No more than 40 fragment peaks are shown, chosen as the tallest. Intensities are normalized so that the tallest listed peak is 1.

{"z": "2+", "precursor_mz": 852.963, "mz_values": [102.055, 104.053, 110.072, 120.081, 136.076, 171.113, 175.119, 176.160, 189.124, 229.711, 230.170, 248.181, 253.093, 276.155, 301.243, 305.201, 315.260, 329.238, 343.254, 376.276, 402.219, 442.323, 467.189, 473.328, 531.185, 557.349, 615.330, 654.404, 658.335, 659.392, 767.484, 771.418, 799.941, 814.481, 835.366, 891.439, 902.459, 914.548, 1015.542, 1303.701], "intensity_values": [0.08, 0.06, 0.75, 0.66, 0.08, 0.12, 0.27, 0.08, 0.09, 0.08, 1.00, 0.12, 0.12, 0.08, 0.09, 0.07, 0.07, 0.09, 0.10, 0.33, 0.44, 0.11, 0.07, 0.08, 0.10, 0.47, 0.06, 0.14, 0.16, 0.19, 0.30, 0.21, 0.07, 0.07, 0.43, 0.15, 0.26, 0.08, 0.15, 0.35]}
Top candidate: [+229.1629]-GDNVFEIVNEAIR
ID confidence: probable, 90%
Monoisotopic mass: 1703.9045 Da
Share of listed intensity explained: 37%
Cleavages seen: 4 of 12
Observed mass: 1703.911 Da
Order taken from the database: G1-D2, N3-V4, F5-E6, I7-I12
Matched peaks: [(175.119, "y1"), (814.481, "y7"), (1303.701, "y11"), (402.219, "b2"), (615.330, "b4"), (891.439, "b6"), (102.055, "imm E"), (120.081, "imm F"), (230.170, "cleaved tag")]

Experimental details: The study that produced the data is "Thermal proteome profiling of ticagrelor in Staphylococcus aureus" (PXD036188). This sample is of Staphylococcus aureus origin. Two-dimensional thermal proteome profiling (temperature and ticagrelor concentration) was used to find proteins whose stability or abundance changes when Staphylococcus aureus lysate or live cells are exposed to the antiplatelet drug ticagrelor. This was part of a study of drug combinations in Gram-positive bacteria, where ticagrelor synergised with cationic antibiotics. The peptides come from proteins digested with trypsin. For these measurements the instrument was Q Exactive.